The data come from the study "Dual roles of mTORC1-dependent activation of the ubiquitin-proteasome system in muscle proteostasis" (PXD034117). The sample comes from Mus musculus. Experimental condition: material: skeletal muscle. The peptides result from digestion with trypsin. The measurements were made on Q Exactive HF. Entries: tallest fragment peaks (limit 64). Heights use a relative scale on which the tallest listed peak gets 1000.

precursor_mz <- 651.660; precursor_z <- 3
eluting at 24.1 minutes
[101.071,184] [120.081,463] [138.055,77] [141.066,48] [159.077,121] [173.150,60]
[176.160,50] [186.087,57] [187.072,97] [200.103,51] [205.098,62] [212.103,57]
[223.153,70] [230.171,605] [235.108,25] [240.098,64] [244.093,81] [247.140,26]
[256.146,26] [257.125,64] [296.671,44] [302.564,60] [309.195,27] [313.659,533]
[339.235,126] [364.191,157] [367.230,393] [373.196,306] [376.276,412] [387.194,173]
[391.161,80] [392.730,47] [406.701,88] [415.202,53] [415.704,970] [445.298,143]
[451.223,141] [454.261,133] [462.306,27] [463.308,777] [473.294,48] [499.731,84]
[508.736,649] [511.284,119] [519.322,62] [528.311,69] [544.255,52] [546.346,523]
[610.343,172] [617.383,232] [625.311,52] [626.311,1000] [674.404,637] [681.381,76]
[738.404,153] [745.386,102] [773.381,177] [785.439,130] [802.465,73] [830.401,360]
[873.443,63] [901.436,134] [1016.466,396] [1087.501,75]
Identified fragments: y1 +K[TMT6plex] (376.28), y2 +S (463.31), y3 +M[Oxidation] (610.34), y4 +A (681.38), y5 +G (738.40), b1 +[TMT6plex]-H (367.23), b2 +S (454.26), b3 +G (511.28), b3^2+ (256.15), b4 +D (626.31), b4^2+ (313.66), b5 +F (773.38), b5^2+ (387.19), b6 +G (830.40), b6^2+ (415.70), b7 +A (901.44), b7^2+ (451.22), b8 +D (1016.47), b8^2+ (508.74), b9 +A (1087.50), b9^2+ (544.26), y2-H2O (445.30), y2-H2O^2+ (223.15), y3-CH4SO (546.35), y3-H2O^2+ (296.67), y4-CH4SO (617.38), y5-CH4SO (674.40), y6-CH4SO (802.47), b3-H2O^2+ (247.14), b6-H2O^2+ (406.70), b8-H2O^2+ (499.73), a1 (339.24), a5 (745.39), a7 (873.44), internal-AD-CO (159.08), internal-QG (186.09), internal-AD (187.07), internal-AQ (200.10), internal-FG (205.10), internal-GAD (244.09), internal-AQG (257.13), internal-DFGA (391.16), imm(Q) (101.07), imm(F) (120.08), intact tag (230.17)
Proposed peptide: [TMT6plex]-HSGDFGADAQGAM[Oxidation]SK[TMT6plex], probability 99%
Elemental formula: C76[13C]8H131N21[15N]2O28S; Theoretical neutral mass: 1951.9464 Da; Matched intensity: 89%; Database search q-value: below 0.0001; From protein: Myoglobin (Mb, P04247); Measured neutral mass: 1951.958 Da; Order not fixed by the main ion series: none